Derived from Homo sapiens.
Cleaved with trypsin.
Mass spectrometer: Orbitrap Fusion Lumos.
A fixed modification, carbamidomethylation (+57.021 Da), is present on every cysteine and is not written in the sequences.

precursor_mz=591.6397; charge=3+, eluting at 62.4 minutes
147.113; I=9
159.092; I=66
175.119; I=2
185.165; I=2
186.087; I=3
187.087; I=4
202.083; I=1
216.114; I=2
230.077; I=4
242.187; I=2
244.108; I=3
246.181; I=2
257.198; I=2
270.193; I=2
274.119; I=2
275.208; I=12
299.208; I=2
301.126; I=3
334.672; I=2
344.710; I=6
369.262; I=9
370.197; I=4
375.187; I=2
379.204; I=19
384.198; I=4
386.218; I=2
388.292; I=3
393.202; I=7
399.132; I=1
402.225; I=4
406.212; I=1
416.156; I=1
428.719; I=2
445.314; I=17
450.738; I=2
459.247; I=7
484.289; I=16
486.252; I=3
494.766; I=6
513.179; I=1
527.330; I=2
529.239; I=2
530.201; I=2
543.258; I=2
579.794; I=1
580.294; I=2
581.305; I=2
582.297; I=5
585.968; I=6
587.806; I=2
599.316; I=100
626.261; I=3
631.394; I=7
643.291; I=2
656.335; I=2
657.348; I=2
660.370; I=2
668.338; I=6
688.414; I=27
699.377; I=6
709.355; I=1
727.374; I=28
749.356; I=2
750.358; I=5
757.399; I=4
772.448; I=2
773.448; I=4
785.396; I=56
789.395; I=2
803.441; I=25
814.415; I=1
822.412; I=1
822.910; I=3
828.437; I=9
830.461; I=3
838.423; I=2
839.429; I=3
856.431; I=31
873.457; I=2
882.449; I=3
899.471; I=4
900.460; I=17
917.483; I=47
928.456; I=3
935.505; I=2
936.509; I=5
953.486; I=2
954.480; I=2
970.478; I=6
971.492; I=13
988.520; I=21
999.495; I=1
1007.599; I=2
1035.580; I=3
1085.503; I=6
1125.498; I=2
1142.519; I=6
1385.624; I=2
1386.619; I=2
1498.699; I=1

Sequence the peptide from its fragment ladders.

The precursor's neutral mass is 1771.897 Da, given m/z 591.6397 and charge 3+.

Beginning at water plus a proton (19.018), read the y ions from the C-terminus:
y1 147.113: +128.095 = K
y2 275.208: +128.095 = K
y3 388.292: +113.084 = L/I
y4 445.314: +57.022 = G
y5 631.394: +186.080 = W
y6 688.414: +57.020 = G
y7 803.441: +115.027 = D
y8 917.483: +114.042 = N
y9 988.520: +71.037 = A
What is left from the last y ion to MH+: 784.38 = an open gap

b ions read from the N-terminal end; the starting point is a proton (1.007):
b2 270.193: +269.186 = a gap, perhaps L/I + R
b3 369.262: +99.069 = V
b4 484.289: +115.027 = D
b5 599.316: +115.027 = D
b6 785.396: +186.080 = W
b7 856.431: +71.035 = A
b8 970.478: +114.047 = N
b9 1085.503: +115.025 = D
b10 1142.519: +57.016 = G
b12 1385.624: +243.105 = a gap, perhaps D + K, or D + Q, or E + N, or G + W
b13 1498.699: +113.075 = L/I
Subtracting water and the last b ion from MH+: 256.19 = a mass that would fit K + K

So far the sequence reads [gap 269.186]VDDWANDGWGLKK, with masses in place of the unread parts. Any L could be I.

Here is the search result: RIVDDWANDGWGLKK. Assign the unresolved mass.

The gap of 269.186 is RI, calculated 269.185.
The whole peptide comes to 1771.901 Da, against 1771.897 measured.

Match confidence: very strong
Interpreted peaks: 147.113 [y1], 159.092 [Imm-W], 186.087 [int AN], 202.083 [int ND-CO], 216.114 [int GW-CO], 230.077 [int ND], 242.187 [int LK], 244.108 [int GW], 257.198 [y2-H2O], 270.193 [b2], 275.208 [y2], 299.208 [int GLK], 344.710 [y6++], 369.262 [b3], 384.198 [b6-H2O++], 388.292 [y3], 393.202 [b6++], 402.225 [y7++], 416.156 [int DGWG], 428.719 [b7++], 445.314 [y4], 450.738 [y8-NH3++], 459.247 [y8++], 484.289 [b4], 486.252 [y9-NH3++], 494.766 [y9++], 543.258 [b9++], 581.305 [b5-H2O], 585.968 [precursor-NH3+++], 587.806 [y10++], 599.316 [b5], 631.394 [y5], 688.414 [y6], 757.399 [a6], 785.396 [b6], 803.441 [y7], 828.437 [a7], 838.423 [b7-H2O], 856.431 [b7], 899.471 [y8-H2O], 900.460 [y8-NH3], 917.483 [y8], 970.478 [b8], 971.492 [y9-NH3], 988.520 [y9], 1085.503 [b9], 1125.498 [b10-NH3], 1142.519 [b10], 1385.624 [b12], 1386.619 [b12 13C], 1498.699 [b13]